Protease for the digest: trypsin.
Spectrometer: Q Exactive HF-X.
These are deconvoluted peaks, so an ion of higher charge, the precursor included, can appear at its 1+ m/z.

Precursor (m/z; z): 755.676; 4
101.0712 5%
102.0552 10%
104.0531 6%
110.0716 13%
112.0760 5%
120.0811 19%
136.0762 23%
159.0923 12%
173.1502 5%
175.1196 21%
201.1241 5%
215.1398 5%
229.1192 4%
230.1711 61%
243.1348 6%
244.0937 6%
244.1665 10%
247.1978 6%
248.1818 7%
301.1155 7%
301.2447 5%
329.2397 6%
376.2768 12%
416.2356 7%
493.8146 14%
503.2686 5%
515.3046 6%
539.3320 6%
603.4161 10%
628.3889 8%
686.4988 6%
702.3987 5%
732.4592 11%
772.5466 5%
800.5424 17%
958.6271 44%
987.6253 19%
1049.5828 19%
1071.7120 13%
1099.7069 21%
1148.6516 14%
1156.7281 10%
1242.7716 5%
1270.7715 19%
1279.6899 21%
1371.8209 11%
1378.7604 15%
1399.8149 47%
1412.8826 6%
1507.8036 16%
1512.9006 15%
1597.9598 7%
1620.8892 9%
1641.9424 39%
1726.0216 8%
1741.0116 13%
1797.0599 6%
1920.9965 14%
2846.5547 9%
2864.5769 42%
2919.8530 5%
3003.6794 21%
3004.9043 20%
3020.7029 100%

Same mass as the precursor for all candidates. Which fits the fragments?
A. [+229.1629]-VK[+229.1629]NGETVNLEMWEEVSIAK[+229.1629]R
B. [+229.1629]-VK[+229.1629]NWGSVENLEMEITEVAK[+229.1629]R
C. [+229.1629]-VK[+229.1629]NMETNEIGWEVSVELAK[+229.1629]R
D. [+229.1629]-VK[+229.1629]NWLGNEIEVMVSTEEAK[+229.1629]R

Candidate D, [+229.1629]-VK[+229.1629]NWLGNEIEVMVSTEEAK[+229.1629]R.

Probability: 99%
Explained peaks:
102.0552	E immonium
104.0531	M immonium
159.0923	W immonium
175.1196	y1+
201.1241	internal EV-CO
215.1398	internal EI-CO
229.1192	internal EV
230.1711	whole tag
243.1348	internal EI
244.0937	internal NE
301.1155	internal GNE
301.2447	a1+
329.2397	b1+
493.8146	b4++
503.2686	y11+++
603.4161	y3+
686.4988	b2+
732.4592	y4+
772.5466	a3+
800.5424	b3+
1049.5828	y7+
1071.7120	a5+
1099.7069	b5+
1148.6516	y8+
1156.7281	b6+
1242.7716	a7+
1270.7715	b7+
1279.6899	y9+
1371.8209	a8+
1378.7604	y10+
1399.8149	b8+
1507.8036	y11+
1512.9006	b9+
1620.8892	y12+
1641.9424	b10+
1741.0116	b11+
1920.9965	y15+